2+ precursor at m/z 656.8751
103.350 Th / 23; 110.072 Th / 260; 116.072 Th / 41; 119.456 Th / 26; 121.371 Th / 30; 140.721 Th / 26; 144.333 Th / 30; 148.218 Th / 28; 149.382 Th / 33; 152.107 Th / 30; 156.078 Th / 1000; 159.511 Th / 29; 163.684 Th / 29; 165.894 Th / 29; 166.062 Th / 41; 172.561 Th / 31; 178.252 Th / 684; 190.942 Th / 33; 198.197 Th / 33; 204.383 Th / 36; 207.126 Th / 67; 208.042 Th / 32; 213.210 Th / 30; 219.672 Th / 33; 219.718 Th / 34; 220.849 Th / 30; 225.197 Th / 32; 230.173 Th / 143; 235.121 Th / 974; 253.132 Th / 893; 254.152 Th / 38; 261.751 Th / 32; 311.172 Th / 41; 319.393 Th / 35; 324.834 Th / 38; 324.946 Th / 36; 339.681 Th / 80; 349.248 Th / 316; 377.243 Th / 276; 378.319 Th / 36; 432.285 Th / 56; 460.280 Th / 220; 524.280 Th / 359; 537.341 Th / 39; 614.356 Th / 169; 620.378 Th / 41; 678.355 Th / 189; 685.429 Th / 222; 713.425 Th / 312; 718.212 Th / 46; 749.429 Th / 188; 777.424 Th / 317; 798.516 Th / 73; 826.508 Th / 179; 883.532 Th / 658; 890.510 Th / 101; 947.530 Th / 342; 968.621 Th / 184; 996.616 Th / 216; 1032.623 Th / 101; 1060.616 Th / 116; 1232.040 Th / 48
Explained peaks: 156.078 = y1 | 235.121 = y2-H2O | 253.132 = y2 | 883.532 = b7-CH4SO | 524.280 = b2 | 947.530 = b7 | 777.424 = b5 | 349.248 = a1 | 713.425 = b5-CH4SO | 377.243 = b1 | 110.072 = imm(H) | 460.280 = b2-CH4SO | 996.616 = b8-CH4SO | 678.355 = b4 | 749.429 = a5 | 826.508 = b6-CH4SO | 614.356 = b4-CH4SO | 230.173 = tag ion | 1060.616 = b8 | 1032.623 = a8 | 890.510 = b6 | 537.341 = int(PGVIGL) | 254.152 = int(PGV)
Proposed sequence: (tmt)-FM(ox)PGVIGLPH (99%)
Modified residues: a TMT 6/10/11-plex tag on the N-terminus and oxidation on M2; Chemical formula: C59[13C]4H98N13[15N]O14S; Theoretical neutral mass: 1311.7212 Da; Precursor mass error: +11.0 ppm

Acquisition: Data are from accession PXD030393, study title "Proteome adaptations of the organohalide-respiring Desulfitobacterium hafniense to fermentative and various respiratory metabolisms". The sample was obtained from Desulfitobacterium hafniense DCB-2. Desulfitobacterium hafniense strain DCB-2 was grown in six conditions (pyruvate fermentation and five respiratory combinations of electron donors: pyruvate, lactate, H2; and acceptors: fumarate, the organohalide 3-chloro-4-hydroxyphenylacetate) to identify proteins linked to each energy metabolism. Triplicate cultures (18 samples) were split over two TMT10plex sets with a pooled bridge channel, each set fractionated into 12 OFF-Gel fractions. Experimental condition: strain: DCB-2; material: cells; extract: OFF-Gel peptide fraction; fraction: 10. Digestion was done with trypsin. Spectra from Orbitrap Fusion Lumos, fragmentation method HCD.